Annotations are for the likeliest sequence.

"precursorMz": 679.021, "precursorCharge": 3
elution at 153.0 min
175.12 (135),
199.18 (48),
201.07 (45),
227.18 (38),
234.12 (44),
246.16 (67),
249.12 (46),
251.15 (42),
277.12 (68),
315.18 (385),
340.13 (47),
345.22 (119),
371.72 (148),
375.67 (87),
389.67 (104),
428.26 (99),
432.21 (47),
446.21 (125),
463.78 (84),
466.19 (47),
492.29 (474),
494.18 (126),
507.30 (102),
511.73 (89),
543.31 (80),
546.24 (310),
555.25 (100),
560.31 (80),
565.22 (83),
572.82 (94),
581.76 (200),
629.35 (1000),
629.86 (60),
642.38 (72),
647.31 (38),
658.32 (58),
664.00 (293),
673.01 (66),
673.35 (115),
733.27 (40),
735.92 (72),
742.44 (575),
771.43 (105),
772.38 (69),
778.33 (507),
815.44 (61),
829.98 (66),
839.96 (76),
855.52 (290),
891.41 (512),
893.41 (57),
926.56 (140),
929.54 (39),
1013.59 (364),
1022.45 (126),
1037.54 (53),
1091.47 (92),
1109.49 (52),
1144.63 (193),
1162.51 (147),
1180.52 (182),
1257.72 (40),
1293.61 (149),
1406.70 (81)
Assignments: 175.12 y1+, 246.16 y2+, 345.22 y3+, 492.29 y4+, 629.35 y5+, 315.18 y5++, 742.44 y6+, 371.72 y6++, 855.52 y7+, 428.26 y7++, 926.56 y8+, 463.78 y8++, 1013.59 y9+, 507.30 y9++, 1144.63 y10+, 572.82 y10++, 1257.72 y11+, 735.92 y13++, 771.43 y14++, 839.96 y15++, 560.31 y15+++, 494.18 b3+, 565.22 b4+, 340.13 b5++, 778.33 b6+, 389.67 b6++, 891.41 b7+, 446.21 b7++, 1022.45 b8+, 511.73 b8++, 1109.49 b9+, 555.25 b9++, 1180.52 b10+, 1293.61 b11+, 647.31 b11++, 1406.70 b12+, 772.38 b13++, 1091.47 b9-H2O+, 546.24 b9-H2O++, 1162.51 b10-H2O+, 581.76 b10-H2O++, 201.07 a1+, 466.19 a3+, 673.01 p-H2O+++, 673.35 p-NH3+++, 199.18 internal-LL-CO, 227.18 internal-LL, 251.15 internal-LH
Candidate peptides:
  C(+125.05)QHANVLMSALLHFVAR, probability 0.99
PTMs: N-ethylmaleimide on C1 | Chemical formula: C90H143N27O23S2 | Theoretical neutral mass: 2034.0292 Da | Backbone bonds with an ion: 15 of 16 | Species: Drosophila melanogaster

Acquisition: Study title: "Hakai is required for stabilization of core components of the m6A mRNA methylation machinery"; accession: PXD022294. Organism of origin: Drosophila melanogaster. Experimental condition: strain: S2R+; material: cells; silac mix: Hakai knockdown (heavy) vs lacZ control knockdown (light), forward. The enzyme used for digestion was trypsin. Acquisition: HCD on Q Exactive Plus.